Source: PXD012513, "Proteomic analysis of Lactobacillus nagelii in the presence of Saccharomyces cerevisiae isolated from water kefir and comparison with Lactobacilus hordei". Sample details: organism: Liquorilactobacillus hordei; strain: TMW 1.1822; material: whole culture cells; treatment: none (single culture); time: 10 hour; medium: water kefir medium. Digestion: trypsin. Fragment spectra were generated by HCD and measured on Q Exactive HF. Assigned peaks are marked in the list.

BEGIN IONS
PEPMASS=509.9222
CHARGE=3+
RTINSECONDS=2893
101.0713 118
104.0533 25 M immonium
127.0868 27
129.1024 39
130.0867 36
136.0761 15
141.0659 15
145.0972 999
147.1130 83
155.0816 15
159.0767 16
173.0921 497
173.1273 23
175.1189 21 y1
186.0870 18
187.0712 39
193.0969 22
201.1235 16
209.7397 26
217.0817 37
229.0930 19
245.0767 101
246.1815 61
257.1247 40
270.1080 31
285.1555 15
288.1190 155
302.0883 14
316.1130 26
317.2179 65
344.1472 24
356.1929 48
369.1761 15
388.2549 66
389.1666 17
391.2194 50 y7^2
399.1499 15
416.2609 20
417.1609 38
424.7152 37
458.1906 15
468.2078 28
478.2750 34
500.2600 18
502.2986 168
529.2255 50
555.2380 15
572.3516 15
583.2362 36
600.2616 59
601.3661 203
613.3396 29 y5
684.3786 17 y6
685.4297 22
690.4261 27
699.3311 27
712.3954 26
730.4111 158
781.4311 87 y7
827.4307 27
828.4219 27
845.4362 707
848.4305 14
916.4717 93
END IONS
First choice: MNETTGLPASTIHR
Probability: 0.90
Modified residues: none | Theoretical neutral mass: 1526.7511 Da | Precursor error: -4.2 ppm | Backbone bonds with an ion: 4 of 13 | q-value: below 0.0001 | Protein's organism: Liquorilactobacillus hordei | Order not shown by the fragments: M1-L7, S10-H13